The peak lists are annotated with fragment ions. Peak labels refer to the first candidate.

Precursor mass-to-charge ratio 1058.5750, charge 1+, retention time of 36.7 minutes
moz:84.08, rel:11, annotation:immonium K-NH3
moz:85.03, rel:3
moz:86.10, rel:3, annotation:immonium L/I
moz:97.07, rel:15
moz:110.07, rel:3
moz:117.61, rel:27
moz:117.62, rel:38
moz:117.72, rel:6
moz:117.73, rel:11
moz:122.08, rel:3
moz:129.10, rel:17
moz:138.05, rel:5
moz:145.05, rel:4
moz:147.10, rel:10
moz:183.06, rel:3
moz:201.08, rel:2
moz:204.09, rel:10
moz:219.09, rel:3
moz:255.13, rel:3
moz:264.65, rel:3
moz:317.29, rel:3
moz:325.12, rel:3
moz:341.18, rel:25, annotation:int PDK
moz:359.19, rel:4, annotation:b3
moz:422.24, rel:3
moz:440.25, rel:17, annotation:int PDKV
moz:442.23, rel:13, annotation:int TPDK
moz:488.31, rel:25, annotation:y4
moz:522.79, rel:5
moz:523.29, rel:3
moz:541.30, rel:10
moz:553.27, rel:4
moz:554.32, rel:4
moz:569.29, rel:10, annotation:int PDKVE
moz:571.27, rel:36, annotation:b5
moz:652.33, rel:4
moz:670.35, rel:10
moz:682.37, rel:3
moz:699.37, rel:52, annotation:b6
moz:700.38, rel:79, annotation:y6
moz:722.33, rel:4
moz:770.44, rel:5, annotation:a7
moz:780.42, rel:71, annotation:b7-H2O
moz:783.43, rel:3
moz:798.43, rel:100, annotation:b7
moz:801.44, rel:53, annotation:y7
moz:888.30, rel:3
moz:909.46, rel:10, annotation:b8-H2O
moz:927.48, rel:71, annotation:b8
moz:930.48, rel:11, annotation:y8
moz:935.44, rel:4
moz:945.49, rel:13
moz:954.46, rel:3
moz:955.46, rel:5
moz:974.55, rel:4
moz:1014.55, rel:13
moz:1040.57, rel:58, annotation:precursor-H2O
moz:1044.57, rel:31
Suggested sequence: KETPDKVEL (prob. 99%)
Formula: C46H79N11O17
Calculated monoisotopic mass: 1057.5655 Da
Backbone bonds with an ion: 7 of 8
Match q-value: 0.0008
Protein's organism: Homo sapiens
Measured neutral mass: 1057.568 Da

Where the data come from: The sample originates from Homo sapiens. No protease step here; the peptides were measured undigested. Fragmentation was carried out by HCD, with Q Exactive as the instrument.